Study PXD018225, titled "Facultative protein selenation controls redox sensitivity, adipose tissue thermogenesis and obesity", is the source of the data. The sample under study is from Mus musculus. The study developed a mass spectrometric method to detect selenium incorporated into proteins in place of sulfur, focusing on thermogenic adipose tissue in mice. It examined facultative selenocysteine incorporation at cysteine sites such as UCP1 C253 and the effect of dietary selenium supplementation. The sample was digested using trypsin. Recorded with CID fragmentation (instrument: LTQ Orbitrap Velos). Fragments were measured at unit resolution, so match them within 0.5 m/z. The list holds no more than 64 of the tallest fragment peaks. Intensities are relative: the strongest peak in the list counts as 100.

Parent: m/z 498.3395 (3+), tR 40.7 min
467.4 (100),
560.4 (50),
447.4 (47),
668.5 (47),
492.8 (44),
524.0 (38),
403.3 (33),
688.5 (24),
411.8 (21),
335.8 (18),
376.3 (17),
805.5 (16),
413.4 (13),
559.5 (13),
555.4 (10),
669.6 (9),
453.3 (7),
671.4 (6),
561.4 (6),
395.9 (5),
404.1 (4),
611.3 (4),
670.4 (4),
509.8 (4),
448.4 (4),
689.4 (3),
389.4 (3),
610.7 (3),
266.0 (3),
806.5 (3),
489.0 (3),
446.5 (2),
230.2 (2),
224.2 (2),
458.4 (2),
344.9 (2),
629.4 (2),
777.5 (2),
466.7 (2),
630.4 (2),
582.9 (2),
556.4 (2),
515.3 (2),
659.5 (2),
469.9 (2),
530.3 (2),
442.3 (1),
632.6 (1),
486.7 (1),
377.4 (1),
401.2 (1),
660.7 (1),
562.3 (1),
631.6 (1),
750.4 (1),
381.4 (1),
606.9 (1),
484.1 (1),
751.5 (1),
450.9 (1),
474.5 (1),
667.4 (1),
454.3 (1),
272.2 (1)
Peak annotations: [(224.2, "y2++"), (344.9, "y4++"), (376.3, "y1"), (377.4, "y1 13C"), (403.3, "b5++"), (413.4, "y5++"), (447.4, "y2"), (448.4, "y2 13C"), (458.4, "b6-H2O++"), (467.4, "b6++"), (524.0, "b7++"), (555.4, "b3"), (556.4, "b3 13C"), (559.5, "b8++"), (560.4, "y3"), (561.4, "y3 13C"), (668.5, "b4"), (669.6, "b4 13C"), (671.4, "y4-NH3"), (688.5, "y4"), (689.4, "y4 13C"), (805.5, "b5"), (806.5, "b5 13C")]
Candidate sequences: {"(tmt)-VLLLHQLAK(tmt)": "high, 99%"}
Modified residues: a TMT 6/10/11-plex tag on the N-terminus and a TMT 6/10/11-plex tag on K9 | Monoisotopic mass: 1491.9907 Da | Intensity explained: 73% | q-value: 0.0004 | From protein: Beta-1,3-glucosyltransferase (B3glct, Q8BHT6) | Measured neutral mass: 1491.997 Da